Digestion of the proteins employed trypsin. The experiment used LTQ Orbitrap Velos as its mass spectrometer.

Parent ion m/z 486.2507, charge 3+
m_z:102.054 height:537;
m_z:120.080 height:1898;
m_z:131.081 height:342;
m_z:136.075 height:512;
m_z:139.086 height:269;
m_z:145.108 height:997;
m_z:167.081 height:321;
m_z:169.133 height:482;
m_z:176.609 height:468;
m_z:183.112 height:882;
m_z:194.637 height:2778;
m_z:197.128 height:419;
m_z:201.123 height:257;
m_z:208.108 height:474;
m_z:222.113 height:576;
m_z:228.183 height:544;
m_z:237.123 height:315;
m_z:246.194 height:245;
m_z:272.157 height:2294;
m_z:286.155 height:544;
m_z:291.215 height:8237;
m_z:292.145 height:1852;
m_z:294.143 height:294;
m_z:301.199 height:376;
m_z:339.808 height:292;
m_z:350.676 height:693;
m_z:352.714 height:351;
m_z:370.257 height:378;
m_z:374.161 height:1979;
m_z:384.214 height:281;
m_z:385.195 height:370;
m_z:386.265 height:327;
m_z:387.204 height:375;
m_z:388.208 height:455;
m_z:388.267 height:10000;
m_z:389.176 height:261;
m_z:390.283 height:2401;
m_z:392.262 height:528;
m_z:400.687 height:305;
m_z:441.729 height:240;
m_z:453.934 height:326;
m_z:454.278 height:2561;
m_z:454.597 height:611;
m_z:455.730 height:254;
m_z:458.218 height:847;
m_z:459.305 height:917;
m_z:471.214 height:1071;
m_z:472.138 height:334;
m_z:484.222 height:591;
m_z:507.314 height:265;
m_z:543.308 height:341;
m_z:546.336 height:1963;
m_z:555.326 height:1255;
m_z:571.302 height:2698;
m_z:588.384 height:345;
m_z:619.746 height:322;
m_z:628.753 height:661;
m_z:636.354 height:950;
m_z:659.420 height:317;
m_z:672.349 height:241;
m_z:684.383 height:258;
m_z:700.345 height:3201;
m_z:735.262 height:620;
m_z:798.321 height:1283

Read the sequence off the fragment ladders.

The precursor's neutral mass is 1455.730 Da, given m/z 486.2507 and charge 3+.

y-ion ladder, read starting at the C-terminus, from H2O plus a proton (19.018):
y1 291.215: +272.197 = K(+144.10)
y2 388.267: +97.052 = P
y3 459.305: +71.038 = A
y4 546.336: +87.031 = S
y5 659.420: +113.084 = L/I
MH+ minus the last y ion: 797.32 = a stretch of undetermined residues

b ladder (N-terminus first), start = proton (1.007):
b1 292.145: +291.138 = M(+15.99) with the terminal +144.10
b? 798.321: +506.176 = a stretch of undetermined residues

Partial sequence: (itraq4)-M(ox)[506.176 Da]LSAPK(itraq4). L stands for leucine or isoleucine, which have the same mass.

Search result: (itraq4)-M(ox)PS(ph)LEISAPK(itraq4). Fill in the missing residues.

- PS(ph)LE: calculated 506.178, observed 506.176
The whole peptide comes to 1455.729 Da, against 1455.730 measured.

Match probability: 0.99
Identified fragments: 291.215 is y1 | 388.267 is y2 | 194.637 is y2²⁺ | 459.305 is y3 | 546.336 is y4 | 659.420 is y5 | 292.145 is b1 | 798.321 is b5 | 370.257 is y2-H2O | 458.218 is b3-H3PO4 | 571.302 is b4-H3PO4 | 700.345 is b5-H3PO4 | 183.112 is internal IS-H2O | 201.123 is internal IS | 102.054 is Imm-E | 145.108 is cleaved tag